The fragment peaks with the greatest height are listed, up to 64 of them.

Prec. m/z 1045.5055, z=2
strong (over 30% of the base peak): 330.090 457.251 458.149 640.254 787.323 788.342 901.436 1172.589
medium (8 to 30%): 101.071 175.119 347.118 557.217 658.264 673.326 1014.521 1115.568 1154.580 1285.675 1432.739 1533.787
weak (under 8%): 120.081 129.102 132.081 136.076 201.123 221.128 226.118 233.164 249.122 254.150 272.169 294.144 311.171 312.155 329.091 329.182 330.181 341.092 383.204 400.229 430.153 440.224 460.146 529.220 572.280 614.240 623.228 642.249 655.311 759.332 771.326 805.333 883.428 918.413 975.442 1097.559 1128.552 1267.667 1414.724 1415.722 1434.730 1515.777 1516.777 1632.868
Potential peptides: {"C(pyrocam)WQVTFLGTLLDTDGPQR": "fair, 75%"}
Measured neutral mass: 2088.996 Da
Peak annotations: 640.254 [b5-H2O], 458.149 [b3], 457.251 [y4], 1172.589 [y11], 787.323 [b6-H2O], 330.090 [b2], 901.436 [y8], 658.264 [b5], 673.326 [y6], 1285.675 [y12], 557.217 [b4], 1014.521 [y9], 1115.568 [y10], 1432.739 [y13], 1154.580 [y11-H2O], 1533.787 [y14], 101.071 [imm Q], 175.119 [y1], 311.171 [int. QVT-H2O], 400.229 [y3], 201.123 [int. VT], 918.413 [b7], 805.333 [b6], 430.153 [a3], 529.220 [a4], 120.081 [imm F], 1267.667 [y12-H2O], 572.280 [y5], 440.224 [y4-NH3], 1516.777 [y14-H2O isotope], 1515.777 [y14-H2O], 1415.722 [y13-NH3], 1414.724 [y13-H2O], 383.204 [y3-NH3], 249.122 [int. TF], 329.182 [int. QVT], 975.442 [b8], 1632.868 [y15], 1097.559 [y10-H2O], 883.428 [y8-H2O], 221.128 [int. TF-CO], 655.311 [y6-H2O], 226.118 [int. PQ], 771.326 [y7-NH3]

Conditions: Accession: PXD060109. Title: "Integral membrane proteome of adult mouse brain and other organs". Organism of origin: Mus musculus. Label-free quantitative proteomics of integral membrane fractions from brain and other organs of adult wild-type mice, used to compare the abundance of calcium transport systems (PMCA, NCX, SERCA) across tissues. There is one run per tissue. Experimental condition: genotype: wild type; material: bladder; extract: integral membrane fraction (carbonate-extracted); time: adult. The digesting enzyme was trypsin.